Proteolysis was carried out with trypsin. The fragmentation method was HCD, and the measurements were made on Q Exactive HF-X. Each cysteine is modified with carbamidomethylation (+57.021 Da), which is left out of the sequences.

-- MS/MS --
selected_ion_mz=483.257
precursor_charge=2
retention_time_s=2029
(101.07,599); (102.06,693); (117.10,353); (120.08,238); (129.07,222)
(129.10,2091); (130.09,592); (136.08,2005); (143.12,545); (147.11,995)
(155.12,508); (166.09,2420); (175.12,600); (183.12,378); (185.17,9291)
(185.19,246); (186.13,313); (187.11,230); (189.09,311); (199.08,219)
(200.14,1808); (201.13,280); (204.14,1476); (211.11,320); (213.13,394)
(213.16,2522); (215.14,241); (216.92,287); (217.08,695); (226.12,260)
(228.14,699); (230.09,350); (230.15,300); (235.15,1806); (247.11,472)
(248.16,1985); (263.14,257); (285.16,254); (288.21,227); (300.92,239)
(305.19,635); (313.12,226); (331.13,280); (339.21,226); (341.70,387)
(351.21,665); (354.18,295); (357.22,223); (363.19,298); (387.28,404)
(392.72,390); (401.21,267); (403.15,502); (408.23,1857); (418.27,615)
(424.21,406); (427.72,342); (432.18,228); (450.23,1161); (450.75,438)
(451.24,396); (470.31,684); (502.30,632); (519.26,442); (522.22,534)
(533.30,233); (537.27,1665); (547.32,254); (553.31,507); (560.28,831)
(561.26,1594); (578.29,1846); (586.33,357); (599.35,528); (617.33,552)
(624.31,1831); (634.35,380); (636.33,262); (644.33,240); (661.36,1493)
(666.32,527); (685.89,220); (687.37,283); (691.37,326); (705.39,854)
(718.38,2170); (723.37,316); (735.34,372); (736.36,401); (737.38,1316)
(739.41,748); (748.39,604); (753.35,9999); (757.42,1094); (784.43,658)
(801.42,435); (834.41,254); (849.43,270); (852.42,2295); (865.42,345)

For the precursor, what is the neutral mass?
964.499 Da = 2 × (m/z − 1.00728).

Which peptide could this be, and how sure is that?
IVSEEGFGK
Certainty: 0.99

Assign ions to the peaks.
y7	753.35
a2	185.17
b2	213.16
y8	852.42
y1-H2O	129.10
y4	408.23
y5	537.27
y2	204.14
y1	147.11
immonium E	102.06
y3	351.21
y1-NH3	130.09
y6	666.32
internal SEEG	403.15
y5-H2O	519.26
y7-H2O	735.34
y2-H2O	186.13
y8-H2O	834.41
immonium F	120.08
y2-NH3	187.11
Likely also present: KVEIETGIQSDTK (3+), giving y2 248.16, b3 357.22, y3 363.19, y4 450.23, b4 470.31, y5 578.29, b5 599.35, y6 691.37, y7 748.39, b7 757.42